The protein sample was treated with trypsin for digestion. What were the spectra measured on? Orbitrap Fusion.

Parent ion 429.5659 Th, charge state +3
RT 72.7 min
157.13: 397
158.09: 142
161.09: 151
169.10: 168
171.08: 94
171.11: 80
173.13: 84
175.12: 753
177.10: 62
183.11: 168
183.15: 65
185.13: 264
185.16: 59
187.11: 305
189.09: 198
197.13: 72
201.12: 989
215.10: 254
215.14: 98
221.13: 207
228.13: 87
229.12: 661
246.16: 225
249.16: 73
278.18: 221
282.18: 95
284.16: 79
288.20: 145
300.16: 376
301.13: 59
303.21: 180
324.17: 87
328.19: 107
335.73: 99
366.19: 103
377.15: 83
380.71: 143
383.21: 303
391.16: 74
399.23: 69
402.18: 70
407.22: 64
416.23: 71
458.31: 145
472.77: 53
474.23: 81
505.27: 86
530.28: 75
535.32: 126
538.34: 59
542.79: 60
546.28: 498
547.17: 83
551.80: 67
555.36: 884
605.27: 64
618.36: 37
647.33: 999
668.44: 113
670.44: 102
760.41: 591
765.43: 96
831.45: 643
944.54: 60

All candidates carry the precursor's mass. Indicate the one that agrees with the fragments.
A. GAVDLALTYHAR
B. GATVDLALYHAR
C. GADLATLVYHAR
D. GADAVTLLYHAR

Which one? A, GAVDLALTYHAR. b and y ions with a match: 14 for A, 4 for B, 4 for C and 4 for D.

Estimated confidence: 99%
Labelled peaks: y1-NH3 158.09, y1 175.12, b3 228.13, y2 246.16, int. DLA 300.16, y5^2+ 324.17, int. VDL 328.19, y3-NH3 366.19, y6^2+ 380.71, y3 383.21, int. TYH 402.18, y7-H2O^2+ 407.22, y7^2+ 416.23, y8^2+ 472.77, y9^2+ 530.28, y4 546.28, y5 647.33, y6 760.41, y7 831.45, y8 944.54